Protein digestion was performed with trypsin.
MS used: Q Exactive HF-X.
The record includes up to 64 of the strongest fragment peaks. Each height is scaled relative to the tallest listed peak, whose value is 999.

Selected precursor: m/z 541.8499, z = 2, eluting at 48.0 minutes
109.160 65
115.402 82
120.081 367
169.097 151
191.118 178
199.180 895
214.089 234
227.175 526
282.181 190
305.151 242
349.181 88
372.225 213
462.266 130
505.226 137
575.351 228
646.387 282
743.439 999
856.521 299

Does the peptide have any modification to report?
No, none to report.

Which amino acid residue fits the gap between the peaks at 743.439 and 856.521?
It works out to 113.082, which fits leucine or isoleucine (L/I) (residue mass 113.084).

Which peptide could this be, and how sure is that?
LILPALISSR
How sure: almost certain, 99%
Lower-ranked matches: none

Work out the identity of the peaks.
y(7) (743.439), a(2) (199.180), b(2) (227.175), y(8) (856.521), y(6) (646.387), y(5) (575.351), y(7)²⁺ (372.225), internal LPA (282.181), internal PA (169.097), y(4) (462.266), y(3) (349.181)